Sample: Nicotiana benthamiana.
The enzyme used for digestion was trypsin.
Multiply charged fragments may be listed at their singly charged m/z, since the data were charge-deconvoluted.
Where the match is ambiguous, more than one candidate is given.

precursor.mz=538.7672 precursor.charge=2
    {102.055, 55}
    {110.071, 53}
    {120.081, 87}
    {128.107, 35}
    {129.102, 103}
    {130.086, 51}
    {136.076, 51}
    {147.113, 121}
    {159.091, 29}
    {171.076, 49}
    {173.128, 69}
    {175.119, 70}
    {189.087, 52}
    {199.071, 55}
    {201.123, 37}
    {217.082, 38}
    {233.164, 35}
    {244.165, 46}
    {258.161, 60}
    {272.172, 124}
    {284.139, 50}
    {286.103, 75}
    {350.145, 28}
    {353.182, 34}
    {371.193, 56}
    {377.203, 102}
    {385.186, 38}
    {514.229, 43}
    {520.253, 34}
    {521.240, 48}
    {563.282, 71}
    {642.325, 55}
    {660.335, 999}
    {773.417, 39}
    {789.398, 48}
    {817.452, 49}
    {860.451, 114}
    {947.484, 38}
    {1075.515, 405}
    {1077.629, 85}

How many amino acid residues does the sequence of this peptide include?
It contains 9 residues.

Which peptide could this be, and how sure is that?
ESSLPWTEK [confident, 99%]

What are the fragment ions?
660.335 = y5, 147.113 = y1, 860.451 = y7, 129.102 = y1-H2O, 377.203 = y3, 286.103 = b3-H2O, 563.282 = y4, 173.128 = internal-SL-CO, 642.325 = y5-H2O, 199.071 = b2-H2O, 102.055 = a1, 189.087 = a2, 130.086 = y1-NH3, 284.139 = internal-PW, 514.229 = internal-PWTE, 773.417 = y6, 947.484 = y8, 385.186 = internal-PWT, 217.082 = b2, 201.123 = internal-SL, 159.091 = W immonium

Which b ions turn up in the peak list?
b2.